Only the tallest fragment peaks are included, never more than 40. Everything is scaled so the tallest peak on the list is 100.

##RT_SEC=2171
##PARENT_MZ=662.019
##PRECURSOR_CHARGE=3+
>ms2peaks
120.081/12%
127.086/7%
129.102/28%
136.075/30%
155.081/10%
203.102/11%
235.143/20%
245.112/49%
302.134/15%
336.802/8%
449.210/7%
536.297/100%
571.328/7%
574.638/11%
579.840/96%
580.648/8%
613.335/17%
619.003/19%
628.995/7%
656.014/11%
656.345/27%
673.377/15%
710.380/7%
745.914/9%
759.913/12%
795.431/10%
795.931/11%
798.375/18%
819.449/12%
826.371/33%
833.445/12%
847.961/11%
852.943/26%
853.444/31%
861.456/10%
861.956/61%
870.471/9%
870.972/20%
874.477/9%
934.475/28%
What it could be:
* VYDYREKRARVVFGPE (90%)
Calculated monoisotopic mass: 1983.0326 Da; Backbone bonds with an ion: 7 of 15; Source protein: Major vault protein (MVP, Q14764); Position in protein: 470-485; Neutral mass: 1983.035 Da; Order not shown by the fragments: Y4-E6, K7-R8, A9-F13, P15-E16
Peak identities:
imm(F): 120.08
internal-GP-CO: 127.09
imm(Y): 136.08
internal-GP: 155.08
a2: 235.14
y2: 245.11
y3: 302.13
internal-YRE: 449.21
y13+++: 536.30
y10-NH3++: 571.33
y14+++: 574.64
y10++: 579.84
y15+++: 629.00
parent-H2O+++: 656.01
parent-NH3+++: 656.35
b11-NH3++: 710.38
b12-NH3++: 759.91
y13-NH3++: 795.43
y13-NH3++ 13C: 795.93
a6: 798.38
b6: 826.37
b13-NH3++: 833.45
y14-NH3++: 852.94
y14-NH3++ 13C: 853.44
y14++: 861.46
b14-NH3++: 861.96
b14++: 870.47
y8: 874.48
y15-NH3++: 934.48

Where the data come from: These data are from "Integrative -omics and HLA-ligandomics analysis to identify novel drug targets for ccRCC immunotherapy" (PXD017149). The sample was sourced from Homo sapiens. Sample conditions: material: tumor tissue; clinical group: clear cell renal cell carcinoma; extract: HLA class II peptides (Tü39 and L243 immunoprecipitation). Note that the peptides were measured with no protease digestion. The instrument was LTQ Orbitrap, and the fragmentation method was HCD.